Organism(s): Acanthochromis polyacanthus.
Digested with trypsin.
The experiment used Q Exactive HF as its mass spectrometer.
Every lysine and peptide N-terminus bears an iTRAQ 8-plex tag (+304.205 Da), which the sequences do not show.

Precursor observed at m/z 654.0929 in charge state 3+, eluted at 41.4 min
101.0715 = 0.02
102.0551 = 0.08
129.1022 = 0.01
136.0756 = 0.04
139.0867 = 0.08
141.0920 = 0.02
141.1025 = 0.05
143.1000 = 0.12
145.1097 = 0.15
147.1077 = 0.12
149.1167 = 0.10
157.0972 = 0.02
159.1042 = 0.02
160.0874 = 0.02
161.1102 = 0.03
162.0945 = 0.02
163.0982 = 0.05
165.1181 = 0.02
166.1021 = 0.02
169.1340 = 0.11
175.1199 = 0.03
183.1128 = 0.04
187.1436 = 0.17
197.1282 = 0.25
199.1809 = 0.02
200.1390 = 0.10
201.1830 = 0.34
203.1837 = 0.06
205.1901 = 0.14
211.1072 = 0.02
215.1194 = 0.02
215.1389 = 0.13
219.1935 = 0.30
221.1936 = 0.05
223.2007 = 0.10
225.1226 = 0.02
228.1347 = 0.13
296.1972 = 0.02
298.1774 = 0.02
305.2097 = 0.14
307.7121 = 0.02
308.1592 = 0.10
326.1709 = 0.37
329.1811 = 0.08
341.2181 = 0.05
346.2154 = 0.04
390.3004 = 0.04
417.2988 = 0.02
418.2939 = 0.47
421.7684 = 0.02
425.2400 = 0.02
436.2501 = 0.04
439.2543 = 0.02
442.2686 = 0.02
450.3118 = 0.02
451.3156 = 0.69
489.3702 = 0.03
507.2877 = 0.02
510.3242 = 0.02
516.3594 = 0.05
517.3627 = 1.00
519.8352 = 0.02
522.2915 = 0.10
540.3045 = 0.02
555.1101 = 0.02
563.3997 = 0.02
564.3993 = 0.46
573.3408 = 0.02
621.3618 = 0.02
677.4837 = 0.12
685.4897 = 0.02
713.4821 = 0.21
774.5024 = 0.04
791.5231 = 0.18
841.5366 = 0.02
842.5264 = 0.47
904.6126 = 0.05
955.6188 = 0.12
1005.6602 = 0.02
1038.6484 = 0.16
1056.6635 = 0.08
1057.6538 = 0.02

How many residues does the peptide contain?
12 residues in total.

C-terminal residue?
Lysine, symbol K.

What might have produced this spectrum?
1. IVPVEITINLLK | 99%

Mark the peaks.
517.3627 -> b2; 451.3156 -> y1; 418.2939 -> b1; 842.5264 -> b5; 564.3993 -> y2; 326.1709 -> int. PVE; 197.1282 -> int. VP; 713.4821 -> b4; 791.5231 -> y4; 187.1436 -> int. IT-CO; 1038.6484 -> b7-H2O; 305.2097 -> whole tag; 215.1389 -> int. IT; 228.1347 -> int. IN; 955.6188 -> b6; 677.4837 -> y3; 169.1340 -> int. VP-CO; 200.1390 -> int. IN-CO; 308.1592 -> int. PVE-H2O; 102.0551 -> E immonium; 329.1811 -> int. TIN; 1056.6635 -> b7; 904.6126 -> y5; 341.2181 -> int. INL; 774.5024 -> y4-NH3; 390.3004 -> a1; 489.3702 -> a2; 425.2400 -> int. VPVE; 296.1972 -> int. VPV; 1005.6602 -> y6; 685.4897 -> a4; 439.2543 -> int. PVEI; 540.3045 -> int. PVEIT

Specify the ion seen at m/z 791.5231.
m/z 791.5231 is due to y4, that is, the last 4 residues (NLLK), charge 1+.

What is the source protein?
UMP-CMP kinase (CMPK1, A0A3Q1F6W2), residues 83 to 94.

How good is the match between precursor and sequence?
Since the calculated m/z is 654.0937, the error works out to -1.3 ppm.